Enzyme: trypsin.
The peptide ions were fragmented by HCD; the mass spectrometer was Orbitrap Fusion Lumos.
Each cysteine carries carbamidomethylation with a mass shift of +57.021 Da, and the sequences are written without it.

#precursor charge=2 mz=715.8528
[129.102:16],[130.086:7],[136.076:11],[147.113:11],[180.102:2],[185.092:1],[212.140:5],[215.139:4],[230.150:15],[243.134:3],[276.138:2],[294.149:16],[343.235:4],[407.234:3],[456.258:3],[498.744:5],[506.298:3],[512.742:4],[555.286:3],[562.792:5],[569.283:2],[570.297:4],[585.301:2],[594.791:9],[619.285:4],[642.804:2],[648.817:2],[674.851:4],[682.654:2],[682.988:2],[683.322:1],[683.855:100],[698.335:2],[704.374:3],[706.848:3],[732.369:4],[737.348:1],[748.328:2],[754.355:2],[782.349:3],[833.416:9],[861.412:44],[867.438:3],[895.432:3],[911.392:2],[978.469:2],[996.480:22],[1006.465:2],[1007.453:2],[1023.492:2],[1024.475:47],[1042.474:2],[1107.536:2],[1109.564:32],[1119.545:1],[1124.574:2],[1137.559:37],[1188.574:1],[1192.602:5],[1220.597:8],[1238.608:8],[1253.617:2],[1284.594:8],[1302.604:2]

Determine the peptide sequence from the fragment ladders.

A neutral mass of 1429.691 Da follows from the precursor at m/z 715.8528 with charge 2+.

y ladder, read from the C-terminal end, beginning with water plus a proton (19.018):
y1 147.113: +128.095 = K
y2 294.149: +147.036 = M(+15.99)
y3 407.234: +113.085 = L/I
y4 570.297: +163.063 = Y
y? 1188.574: +618.277 = unidentified residues
MH+ minus the last y ion: 242.12 = tentatively E + L/I, or K + N, order unknown

b ladder (N-terminus first), start = proton (1.007):
b2 243.134: +242.127 = tentatively E + L/I, or K + N, order unknown
b4 456.258: +213.124 = tentatively G + R, or N + V, order unknown
b5 585.301: +129.043 = E
b6 732.369: +147.068 = F
b7 861.412: +129.043 = E
b8 1024.475: +163.063 = Y
b9 1137.559: +113.084 = L/I
b10 1284.594: +147.035 = M(+15.99)
Whole peptide (MH+, less water) minus the last b ion: 128.09 = K

Putting the steps together: (242.127 Da)(213.124 Da)EFEYLM[+15.9949]K. This is not a full sequence. Any L could be I.

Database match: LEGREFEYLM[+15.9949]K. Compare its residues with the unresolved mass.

Gap 242.127 -> LE (242.127)
Gap 213.124 -> GR (213.123)
Calculated mass 1429.691 Da; observed 1429.691 Da.

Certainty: confident, 99%
What each peak is: 147.113 (y1), 294.149 (y2), 407.234 (y3), 570.297 (y4), 1188.574 (y9), 594.791 (y9²⁺), 243.134 (b2), 456.258 (b4), 585.301 (b5), 732.369 (b6), 861.412 (b7), 1024.475 (b8), 512.742 (b8²⁺), 1137.559 (b9), 569.283 (b9²⁺), 1284.594 (b10), 642.804 (b10²⁺), 129.102 (y1-H2O), 130.086 (y1-NH3), 230.150 (y2-CH4SO), 276.138 (y2-H2O), 343.235 (y3-CH4SO), 506.298 (y4-CH4SO), 1124.574 (y9-CH4SO), 562.792 (y9-CH4SO²⁺), 1253.617 (y10-CH4SO), 1006.465 (b8-H2O), 1007.453 (b8-NH3), 1119.545 (b9-H2O), 1220.597 (b10-CH4SO), 215.139 (a2), 704.374 (a6), 833.416 (a7), 996.480 (a8), 1109.564 (a9), 683.855 (precursor-CH4SO²⁺), 706.848 (precursor-H2O²⁺), 136.076 (immonium Y)